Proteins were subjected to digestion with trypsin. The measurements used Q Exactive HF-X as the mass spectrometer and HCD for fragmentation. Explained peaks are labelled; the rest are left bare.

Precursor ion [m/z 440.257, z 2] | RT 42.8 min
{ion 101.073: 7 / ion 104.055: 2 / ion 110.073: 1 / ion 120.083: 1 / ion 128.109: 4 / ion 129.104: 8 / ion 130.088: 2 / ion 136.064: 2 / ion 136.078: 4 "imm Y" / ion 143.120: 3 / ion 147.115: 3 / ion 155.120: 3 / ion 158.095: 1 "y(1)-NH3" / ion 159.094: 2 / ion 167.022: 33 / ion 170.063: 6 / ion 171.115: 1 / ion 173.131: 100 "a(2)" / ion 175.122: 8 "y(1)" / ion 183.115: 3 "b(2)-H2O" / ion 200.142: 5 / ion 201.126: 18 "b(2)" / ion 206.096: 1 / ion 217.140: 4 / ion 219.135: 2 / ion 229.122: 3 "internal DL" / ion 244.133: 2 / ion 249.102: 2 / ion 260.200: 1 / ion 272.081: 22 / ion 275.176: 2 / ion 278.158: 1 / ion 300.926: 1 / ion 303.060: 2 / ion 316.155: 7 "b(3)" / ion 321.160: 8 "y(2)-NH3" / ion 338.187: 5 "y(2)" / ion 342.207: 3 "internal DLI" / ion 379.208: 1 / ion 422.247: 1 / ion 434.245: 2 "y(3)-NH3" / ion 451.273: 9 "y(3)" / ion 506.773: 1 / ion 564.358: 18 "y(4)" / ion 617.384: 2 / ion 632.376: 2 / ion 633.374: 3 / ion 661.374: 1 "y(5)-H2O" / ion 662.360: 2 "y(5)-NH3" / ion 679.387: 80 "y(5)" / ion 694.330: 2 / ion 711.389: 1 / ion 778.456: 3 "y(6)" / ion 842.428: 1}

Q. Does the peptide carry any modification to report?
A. No, none to report.

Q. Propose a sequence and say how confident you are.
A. TVDLIYR, 0.99

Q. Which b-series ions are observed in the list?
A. b2 and b3.

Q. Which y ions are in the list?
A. y1, y2, y3, y4, y5 and y6.